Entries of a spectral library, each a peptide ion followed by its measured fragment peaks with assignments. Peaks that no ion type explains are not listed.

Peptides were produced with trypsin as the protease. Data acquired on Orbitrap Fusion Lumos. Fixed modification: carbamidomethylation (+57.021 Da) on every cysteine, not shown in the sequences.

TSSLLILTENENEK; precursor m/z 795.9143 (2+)
129.102 : 4 = y1-18
147.113 : 5 = y1
161.092 : 8 = a2
171.076 : 12 = b2-18
173.128 : 8 = int SL-28
189.087 : 11 = b2
199.180 : 10 = int LL-28
201.123 : 12 = int SL
215.139 : 8 = int LT
227.175 : 13 = int LL
244.092 : 11 = int EN
258.108 : 58 = b3-18
258.143 : 4 = y2-18
270.144 : 12 = int SSL-18
276.118 : 16 = b3
276.155 : 5 = y2
288.156 : 7 = int SSL
296.196 : 8 = int SLL-18
314.207 : 12 = int SLL
326.168 : 8 = int LTE-18
328.223 : 6 = int ILT
344.180 : 5 = int LTE
361.207 : 13 = a4
371.191 : 47 = b4-18
389.202 : 20 = b4
390.198 : 24 = y3
401.238 : 8 = int SSLL
457.265 : 7 = int ILTE
474.181 : 5 = int TENE
474.292 : 15 = a5
484.275 : 27 = b5-18
487.175 : 6 = int ENEN
501.231 : 6 = y4-18
502.287 : 22 = b5
519.240 : 13 = y4
597.362 : 8 = b6-18
615.369 : 7 = b6
616.257 : 10 = y5-17
633.283 : 31 = y5
744.311 : 6 = y6-18
762.324 : 23 = y6
846.344 : 5 = y7-17
863.373 : 74 = y7
958.447 : 7 = y8-18
959.437 : 11 = y8-17
976.456 : 100 = y8
1071.528 : 5 = y9-18
1072.510 : 7 = y9-17
1089.539 : 73 = y9
1185.605 : 4 = y10-17
1202.621 : 33 = y10
Probability: 99%

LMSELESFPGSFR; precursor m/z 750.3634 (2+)
104.052 : 3 = Imm-M
120.080 : 2 = Imm-F
175.119 : 14 = y1
189.086 : 5 = int SE-28
199.070 : 5 = int SE-18
201.069 : 2 = int MS-18
215.138 : 5 = int EL-28
217.082 : 20 = int SE
217.136 : 59 = a2
219.080 : 5 = int MS
242.113 : 3 = int PGS
243.134 : 10 = int EL
245.131 : 25 = b2
312.155 : 8 = int SEL-18
314.152 : 8 = b3-18
322.186 : 3 = y2
330.111 : 9 = int MSE-18
330.166 : 21 = int SEL
332.163 : 11 = b3
348.121 : 8 = int MSE
409.216 : 2 = y3
433.212 : 6 = a4
443.194 : 11 = b4-18
459.211 : 5 = int SELE
461.203 : 19 = b4
466.241 : 5 = y4
511.254 : 2 = y9-18(2+)
546.266 : 23 = y5-17
563.293 : 86 = y5
693.334 : 5 = y6-17
710.361 : 31 = y6
779.385 : 2 = y7-18
797.392 : 96 = y7
926.434 : 100 = y8
1039.519 : 63 = y9
1150.541 : 3 = y10-18
1168.561 : 20 = y10
1237.585 : 8 = y11-18
1255.592 : 88 = y11
1386.628 : 7 = y12
Probability: 99%

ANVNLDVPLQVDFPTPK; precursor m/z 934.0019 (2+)
120.080 : 4 = Imm-F
147.112 : 3 = y1
169.060 : 9 = b2-17
183.149 : 3 = int PL-28
186.087 : 41 = b2
186.123 : 4 = int NV-28
200.139 : 7 = int NL-28
211.144 : 4 = int PL
214.118 : 11 = int NV
226.153 : 6 = y2-18
228.134 : 15 = int NL
244.165 : 25 = y2
268.130 : 3 = b3-17
285.154 : 16 = b3
327.201 : 5 = y3-18
328.160 : 3 = int NVN
339.202 : 21 = int PLQ
343.161 : 12 = int NLD
382.173 : 6 = b4-17
399.198 : 6 = b4
424.256 : 14 = y4-18
438.269 : 7 = int VPLQ
495.261 : 7 = b5-17
512.281 : 8 = b5
553.297 : 21 = int PLQVD
571.321 : 5 = y10(2+)
589.332 : 37 = y5
610.282 : 8 = b6-17
627.311 : 5 = b6
704.362 : 14 = y6
709.347 : 4 = b7-17
726.386 : 3 = b7
803.431 : 8 = y7
931.492 : 9 = y8
1044.569 : 4 = y9
1123.615 : 8 = y10-18
1141.623 : 100 = y10
1240.694 : 16 = y11
1355.716 : 24 = y12
Probability: 99%

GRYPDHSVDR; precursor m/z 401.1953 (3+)
110.071 : 100 = Imm-H
112.087 : 5 = Imm-R-17
136.075 : 10 = Imm-Y
158.092 : 7 = y1-17
159.113 : 9 = int SV-28
175.118 : 53 = y1
187.107 : 4 = int SV
197.103 : 19 = b2-17
213.086 : 4 = int PD
214.130 : 18 = b2
225.098 : 5 = int HS
273.118 : 14 = y2-17
290.144 : 9 = y2
349.200 : 6 = a3
360.165 : 4 = b3-17
376.147 : 3 = int YPD
377.193 : 25 = b3
389.213 : 18 = y3
407.184 : 3 = b7(2+)
413.197 : 4 = y7(2+)
458.237 : 4 = y4-18
476.246 : 90 = y4
589.271 : 95 = b5
595.291 : 12 = y5-18
613.302 : 25 = y5
698.336 : 50 = a6
708.317 : 7 = b6-18
726.332 : 20 = b6
728.338 : 3 = y6
795.351 : 7 = b7-18
807.371 : 7 = y7-18
Probability: 99%

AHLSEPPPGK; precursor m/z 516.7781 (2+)
110.071 : 75 = Imm-H
129.102 : 17 = y1-18
130.086 : 6 = y1-17
147.112 : 15 = y1
181.108 : 13 = a2
209.103 : 94 = b2
223.156 : 11 = int HL-28
251.149 : 17 = int HL
301.186 : 18 = y3
322.186 : 32 = b3
398.241 : 36 = y4
409.215 : 4 = b4
495.292 : 100 = y5
520.250 : 6 = b5-18
538.257 : 19 = b5
635.313 : 9 = b6
711.361 : 18 = y7
732.359 : 5 = b7
824.443 : 34 = y8
961.507 : 31 = y9
Probability: 99%